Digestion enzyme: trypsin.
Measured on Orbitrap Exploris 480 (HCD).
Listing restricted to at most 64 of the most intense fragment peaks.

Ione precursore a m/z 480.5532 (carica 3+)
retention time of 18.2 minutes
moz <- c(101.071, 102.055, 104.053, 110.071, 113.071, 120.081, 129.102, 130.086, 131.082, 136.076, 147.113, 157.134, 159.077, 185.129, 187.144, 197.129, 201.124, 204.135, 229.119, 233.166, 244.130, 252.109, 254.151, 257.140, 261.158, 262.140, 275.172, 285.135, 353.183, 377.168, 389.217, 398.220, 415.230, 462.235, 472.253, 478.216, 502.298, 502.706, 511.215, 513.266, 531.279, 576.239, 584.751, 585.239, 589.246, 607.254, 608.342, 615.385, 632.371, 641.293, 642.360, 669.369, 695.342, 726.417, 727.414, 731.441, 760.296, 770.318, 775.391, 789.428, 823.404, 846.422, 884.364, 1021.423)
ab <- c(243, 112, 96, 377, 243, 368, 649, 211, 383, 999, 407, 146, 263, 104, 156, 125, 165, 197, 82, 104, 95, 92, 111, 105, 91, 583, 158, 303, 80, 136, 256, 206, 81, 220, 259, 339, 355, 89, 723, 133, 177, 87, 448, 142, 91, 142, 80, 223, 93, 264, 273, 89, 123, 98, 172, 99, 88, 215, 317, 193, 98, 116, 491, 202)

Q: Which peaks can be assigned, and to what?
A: Imm-Y at 136.076 | y8^2 at 511.215 | y1-18 at 129.102 | y2 at 262.140 | y7 at 884.364 | y9^2 at 584.751 | y1 at 147.113 | a2 at 131.082 | Imm-H at 110.071 | Imm-F at 120.081 | y4 at 478.216 | FH internal at 285.135 | y10^2 at 641.293 | b2 at 159.077 | y6 at 770.318 | y1-17 at 130.086 | LFH internal at 398.220 | y8 at 1021.423 | y5 at 607.254 | y3 at 377.168 | Imm-E at 102.055 | b3-18 at 254.151 | FH-28 internal at 257.140 | LF-28 internal at 233.166 | y2-18 at 244.130 | HN internal at 252.109 | LF internal at 261.158 | y5-18 at 589.246 | y8-17^2 at 502.706 | y9-17^2 at 576.239

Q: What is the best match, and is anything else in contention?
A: GTLFHNYETDDK
Match confidence: 99%